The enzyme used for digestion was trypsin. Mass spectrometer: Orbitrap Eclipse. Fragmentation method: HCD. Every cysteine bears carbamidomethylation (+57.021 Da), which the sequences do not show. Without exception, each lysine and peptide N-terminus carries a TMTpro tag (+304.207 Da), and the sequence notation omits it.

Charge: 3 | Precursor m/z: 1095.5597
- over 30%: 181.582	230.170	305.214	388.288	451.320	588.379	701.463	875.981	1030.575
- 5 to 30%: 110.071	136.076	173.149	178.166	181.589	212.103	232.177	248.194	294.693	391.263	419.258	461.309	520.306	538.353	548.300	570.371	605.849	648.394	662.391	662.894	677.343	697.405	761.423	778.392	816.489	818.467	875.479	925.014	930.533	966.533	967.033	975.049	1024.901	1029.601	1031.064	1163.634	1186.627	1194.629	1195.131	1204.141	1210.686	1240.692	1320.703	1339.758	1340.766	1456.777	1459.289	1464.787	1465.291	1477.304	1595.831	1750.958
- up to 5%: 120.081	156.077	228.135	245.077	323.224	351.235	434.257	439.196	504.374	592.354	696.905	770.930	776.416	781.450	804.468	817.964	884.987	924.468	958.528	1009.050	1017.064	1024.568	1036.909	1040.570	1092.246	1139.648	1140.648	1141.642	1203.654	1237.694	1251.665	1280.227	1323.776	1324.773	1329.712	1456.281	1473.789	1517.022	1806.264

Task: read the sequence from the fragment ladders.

Taking the precursor at m/z 1095.5597 with its charge of 3+, we get a neutral mass of 3283.657 Da.

y series read C-terminus first; origin at water plus a proton (19.018):
y1 451.320: +432.302 = K(+304.21)
y2 588.379: +137.059 = H
y3 701.463: +113.084 = L/I
y4 816.489: +115.026 = D
y5 930.533: +114.044 = N
y6 1029.601: +99.068 = V
Final y -> MH+: 2255.06 = a gap of unknown composition

Starting from a proton (1.007), the b series reads from the N-terminus:
b1 419.258: +418.251 = N with the terminal +304.21
b2 548.300: +129.042 = E
b3 677.343: +129.043 = E
b4 778.392: +101.049 = T
b5 1210.686: +432.294 = K(+304.21)
b6 1323.776: +113.090 = L/I

Joining the ladders at b 1323.776 and y 1029.601: 932.29 = a gap of unknown composition

Reading, N- to C-terminus: NEETKL[gap 932.29]VNDLHK (unresolved stretches are given as masses). Leu and Ile weigh the same, so both are written L.

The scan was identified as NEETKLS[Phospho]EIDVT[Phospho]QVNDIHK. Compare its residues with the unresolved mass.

932.29 = S[Phospho]EIDVT[Phospho]Q (calculated 932.293)
Calculated mass 3283.656 Da; observed 3283.657 Da.

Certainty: 99%
Annotation: 451.320 = y1; 588.379 = y2; 305.214 = whole tag; 701.463 = y3; 875.981 = b10-H3PO4^2 iso1; 419.258 = b1; 875.479 = b10-H3PO4^2; 110.071 = immonium H; 677.343 = b3; 930.533 = y5; 548.300 = b2; 1029.601 = y6; 761.423 = b8-H3PO4^2; 1340.766 = y9-H3PO4 iso1; 778.392 = b4; 605.849 = b5^2; 816.489 = y4; 662.894 = b6^2 iso1; 1339.758 = y9-H3PO4; 1240.692 = y8-H3PO4; 818.467 = b9-H3PO4^2 iso1; 1210.686 = b5; 925.014 = b11-H3PO4^2; 662.391 = b6^2; 294.693 = y2^2; 520.306 = a2; 391.263 = a1; 570.371 = y2-H2O; 1140.648 = y7-H2O iso1; 1324.773 = b6 iso1; 817.964 = b9-H3PO4^2; 1323.776 = b6; 228.135 = QV internal; 351.235 = y3^2; 696.905 = b7-H3PO4^2; 924.468 = b10^2; 1139.648 = y7-H2O